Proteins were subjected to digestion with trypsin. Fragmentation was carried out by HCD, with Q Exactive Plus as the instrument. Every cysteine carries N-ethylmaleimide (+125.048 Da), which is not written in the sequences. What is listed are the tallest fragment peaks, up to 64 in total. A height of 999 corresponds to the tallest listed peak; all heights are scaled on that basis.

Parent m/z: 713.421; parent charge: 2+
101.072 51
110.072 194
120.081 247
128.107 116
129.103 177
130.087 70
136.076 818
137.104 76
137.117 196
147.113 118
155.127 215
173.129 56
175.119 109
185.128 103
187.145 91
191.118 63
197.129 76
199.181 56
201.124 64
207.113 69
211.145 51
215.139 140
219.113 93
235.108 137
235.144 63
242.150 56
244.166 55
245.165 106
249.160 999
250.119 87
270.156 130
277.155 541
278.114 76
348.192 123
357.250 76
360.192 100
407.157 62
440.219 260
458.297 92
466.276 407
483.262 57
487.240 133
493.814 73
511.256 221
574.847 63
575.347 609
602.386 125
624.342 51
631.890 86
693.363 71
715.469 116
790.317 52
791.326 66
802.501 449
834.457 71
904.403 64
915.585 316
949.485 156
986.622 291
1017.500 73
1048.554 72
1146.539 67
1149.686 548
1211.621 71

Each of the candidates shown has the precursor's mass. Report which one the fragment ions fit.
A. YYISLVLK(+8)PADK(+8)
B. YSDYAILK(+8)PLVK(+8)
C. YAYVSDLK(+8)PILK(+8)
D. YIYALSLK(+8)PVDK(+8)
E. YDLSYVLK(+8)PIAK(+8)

Pick D, YIYALSLK(+8)PVDK(+8). Matches (b and y ions) = 6 for A, 2 for B, 3 for C, 17 for D and 2 for E.

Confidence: 0.99
Peak identities: 249.160 (a2) | 136.076 (immonium Y) | 575.347 (y10 2+) | 1149.686 (y10) | 277.155 (b2) | 802.501 (y7) | 466.276 (y4) | 915.585 (y8) | 986.622 (y9) | 440.219 (b3) | 511.256 (b4) | 155.127 (y1) | 137.117 (y1-H2O) | 235.108 (internal YA) | 270.156 (y2) | 602.386 (y5) | 348.192 (internal IYA) | 715.469 (y6) | 185.128 (internal AL) | 458.297 (y8 2+) | 631.890 (y11 2+) | 197.129 (internal PV) | 493.814 (y9 2+) | 693.363 (b6-H2O) | 207.113 (internal YA-CO) | 201.124 (internal LS) | 483.262 (a4) | 173.129 (internal LS-CO) | 624.342 (b5)